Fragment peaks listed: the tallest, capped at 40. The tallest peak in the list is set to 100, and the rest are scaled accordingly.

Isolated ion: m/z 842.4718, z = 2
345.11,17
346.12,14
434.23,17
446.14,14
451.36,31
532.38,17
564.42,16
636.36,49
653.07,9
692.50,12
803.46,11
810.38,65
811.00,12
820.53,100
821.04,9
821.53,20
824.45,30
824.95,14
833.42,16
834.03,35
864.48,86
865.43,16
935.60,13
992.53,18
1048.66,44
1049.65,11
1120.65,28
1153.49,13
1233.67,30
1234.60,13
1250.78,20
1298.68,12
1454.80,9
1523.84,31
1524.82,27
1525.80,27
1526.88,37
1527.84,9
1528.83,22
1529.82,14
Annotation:
451.36: y1 +K[TMTpro]
564.42: y2 +I
692.50: y3 +Q
820.53: y5 +GA
935.60: y6 +N[Deamidated]
1048.66: y7 +L
1250.78: y9 +SD
434.23: b1 +[TMTpro]-E
636.36: b3 +SD
864.48: b5 +LN[Deamidated]
992.53: b7 +GA
1120.65: b8 +Q
1233.67: b9 +I
803.46: y5-NH3
833.42: precursor-H2O++
865.43: b5 isotope
1049.65: y7 isotope
1234.60: b9 isotope
Match: [TMTpro]-ESDLN[Deamidated]GAQIK[TMTpro] - confident, 99%
Monoisotopic mass: 1682.9336 Da; Precursor mass error: -2.7 ppm; Bonds covered: 7 of 9; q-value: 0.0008; Organism: Homo sapiens; Neutral mass: 1682.929 Da; Stretches of unproven order: S2-D3, G6-A7

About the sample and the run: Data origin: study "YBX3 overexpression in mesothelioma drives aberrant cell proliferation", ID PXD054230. The sample was taken from Homo sapiens. Conditions of this sample: material: cultured cells; extract: OOPS interface (RNA-bound proteins); mixed conditions: mesothelioma patient-derived cell lines 7T, 8T, 13T and healthy primary control cells. enzyme=trypsin. Instrument: Orbitrap Fusion Lumos; fragmentation: CID. The fragment scans are low resolution (about ±0.5 m/z).